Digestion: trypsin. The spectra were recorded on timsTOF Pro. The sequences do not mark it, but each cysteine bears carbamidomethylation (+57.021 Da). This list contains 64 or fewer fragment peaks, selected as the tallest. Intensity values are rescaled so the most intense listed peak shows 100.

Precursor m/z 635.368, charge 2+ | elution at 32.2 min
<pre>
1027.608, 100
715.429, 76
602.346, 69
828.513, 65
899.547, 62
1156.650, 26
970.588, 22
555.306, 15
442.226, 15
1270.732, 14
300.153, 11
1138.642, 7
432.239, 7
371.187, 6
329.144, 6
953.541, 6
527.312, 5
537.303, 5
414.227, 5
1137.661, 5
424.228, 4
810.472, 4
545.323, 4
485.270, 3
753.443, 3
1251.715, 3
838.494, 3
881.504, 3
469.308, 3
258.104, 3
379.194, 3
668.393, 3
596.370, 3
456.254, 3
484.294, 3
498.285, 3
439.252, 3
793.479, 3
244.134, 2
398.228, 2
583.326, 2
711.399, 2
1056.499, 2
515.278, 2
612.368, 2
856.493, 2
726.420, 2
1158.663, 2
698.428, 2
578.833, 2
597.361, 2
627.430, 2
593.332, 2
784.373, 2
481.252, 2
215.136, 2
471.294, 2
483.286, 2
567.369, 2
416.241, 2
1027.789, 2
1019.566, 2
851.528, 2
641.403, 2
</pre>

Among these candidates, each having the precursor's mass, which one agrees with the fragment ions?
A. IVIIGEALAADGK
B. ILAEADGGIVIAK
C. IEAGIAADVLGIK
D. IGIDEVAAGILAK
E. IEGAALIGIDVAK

E - IEGAALIGIDVAK.

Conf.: 99%
Fragment matches: 215.136 a2+, 258.104 int. EGA, 300.153 b3+, 329.144 int. EGAA, 371.187 b4+, 414.227 y4-H2O+, 432.239 y4+, 442.226 b5+, 527.312 y5-H2O+, 537.303 b6-H2O+, 545.323 y5+, 555.306 b6+, 578.833 y12++, 602.346 y6+, 668.393 b7+, 715.429 y7+, 828.513 y8+, 838.494 b9+, 899.547 y9+, 970.588 y10+, 1027.608 y11+, 1138.642 y12-H2O+, 1156.650 y12+